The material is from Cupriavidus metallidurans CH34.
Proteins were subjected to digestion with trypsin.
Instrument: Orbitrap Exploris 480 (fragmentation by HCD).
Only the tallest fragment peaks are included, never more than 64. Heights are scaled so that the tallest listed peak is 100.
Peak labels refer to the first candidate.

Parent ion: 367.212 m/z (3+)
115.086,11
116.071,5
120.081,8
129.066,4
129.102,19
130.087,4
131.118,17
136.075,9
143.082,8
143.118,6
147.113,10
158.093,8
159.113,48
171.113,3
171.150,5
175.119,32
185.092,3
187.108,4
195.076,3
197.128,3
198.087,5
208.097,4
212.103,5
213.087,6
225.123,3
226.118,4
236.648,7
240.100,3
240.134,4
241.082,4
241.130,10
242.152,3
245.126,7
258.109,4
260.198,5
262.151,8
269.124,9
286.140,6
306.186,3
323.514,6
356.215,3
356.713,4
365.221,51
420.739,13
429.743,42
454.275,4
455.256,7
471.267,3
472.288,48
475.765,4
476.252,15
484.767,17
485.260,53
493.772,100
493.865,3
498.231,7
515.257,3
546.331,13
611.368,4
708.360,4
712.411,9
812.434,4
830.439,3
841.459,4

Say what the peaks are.
175.119 y1 +R | 262.151 y2 +S | 472.288 y4 +PL | 236.648 y4^2 | 365.221 y6^2 +TR | 429.743 y7^2 +E | 493.772 y8^2 +Q | 242.152 b2 +IQ | 158.093 y1-NH3 | 245.126 y2-NH3 | 454.275 y4-H2O | 455.256 y4-NH3 | 611.368 y5-NH3 | 306.186 y5-NH3^2 | 712.411 y6-NH3 | 356.215 y6-H2O^2 | 841.459 y7-NH3 | 420.739 y7-H2O^2 | 484.767 y8-H2O^2 | 485.260 y8-NH3^2 | 225.123 b2-NH3 | 240.100 int(QE-H2O) | 258.109 int(QE) | 515.257 int(QETR)

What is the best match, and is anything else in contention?
IQETRPLSR (confident, 99%)

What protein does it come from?
Small ribosomal subunit protein uS17 (rpsQ, Q1LI46), residues 68 to 76.